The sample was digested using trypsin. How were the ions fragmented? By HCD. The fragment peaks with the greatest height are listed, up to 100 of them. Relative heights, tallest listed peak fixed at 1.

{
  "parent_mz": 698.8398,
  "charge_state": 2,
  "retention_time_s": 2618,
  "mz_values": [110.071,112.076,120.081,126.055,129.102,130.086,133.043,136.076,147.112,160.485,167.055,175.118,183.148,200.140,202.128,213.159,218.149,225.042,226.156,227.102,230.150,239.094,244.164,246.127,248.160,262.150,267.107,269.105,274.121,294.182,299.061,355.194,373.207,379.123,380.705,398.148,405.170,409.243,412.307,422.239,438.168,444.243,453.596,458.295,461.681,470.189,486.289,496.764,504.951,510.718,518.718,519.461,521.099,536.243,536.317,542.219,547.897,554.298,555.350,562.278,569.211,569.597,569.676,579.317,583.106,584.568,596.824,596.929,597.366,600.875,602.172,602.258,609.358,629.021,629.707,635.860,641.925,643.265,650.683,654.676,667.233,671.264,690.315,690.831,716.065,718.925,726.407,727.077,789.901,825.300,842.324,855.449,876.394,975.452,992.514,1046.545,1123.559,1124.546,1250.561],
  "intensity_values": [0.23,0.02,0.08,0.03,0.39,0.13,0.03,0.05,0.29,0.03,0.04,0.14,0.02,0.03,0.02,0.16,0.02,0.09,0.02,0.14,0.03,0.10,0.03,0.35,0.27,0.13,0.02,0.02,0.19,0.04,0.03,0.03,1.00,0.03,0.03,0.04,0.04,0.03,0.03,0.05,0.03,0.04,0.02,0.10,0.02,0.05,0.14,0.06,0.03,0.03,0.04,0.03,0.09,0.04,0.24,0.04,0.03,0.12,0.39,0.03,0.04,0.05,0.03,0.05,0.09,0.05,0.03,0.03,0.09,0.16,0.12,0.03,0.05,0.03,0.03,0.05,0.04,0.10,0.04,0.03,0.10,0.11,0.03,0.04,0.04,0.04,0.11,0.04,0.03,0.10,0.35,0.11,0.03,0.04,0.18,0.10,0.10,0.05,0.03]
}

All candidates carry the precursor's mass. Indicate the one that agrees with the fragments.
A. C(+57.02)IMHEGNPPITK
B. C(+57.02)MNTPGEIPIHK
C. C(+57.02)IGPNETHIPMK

A, which is C(+57.02)IMHEGNPPITK.

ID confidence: 99%
Peak labels: 129.102 y1-H2O, 555.350 y5, 246.127 a2, 842.324 b7, 147.112 y1, 248.160 y2, 110.071 imm(H), 274.121 b2, 992.514 y9, 130.086 y1-NH3, 855.449 y8, 671.264 b5, 726.407 y7, 825.300 b7-NH3, 458.295 y4, 1123.559 y10, 643.265 a5, 496.764 y9++, 470.189 b8++, 422.239 int(NPPI), 542.219 b4, 518.718 b9++, 398.148 int(MHE), 690.315 p-NH3++, 1250.561 b11, 562.278 y10++, 230.150 y2-H2O, 133.043 a1, 355.194 y7-NH3++, 438.168 int(HEGN), 409.243 int(PPIT), 461.681 b8-NH3++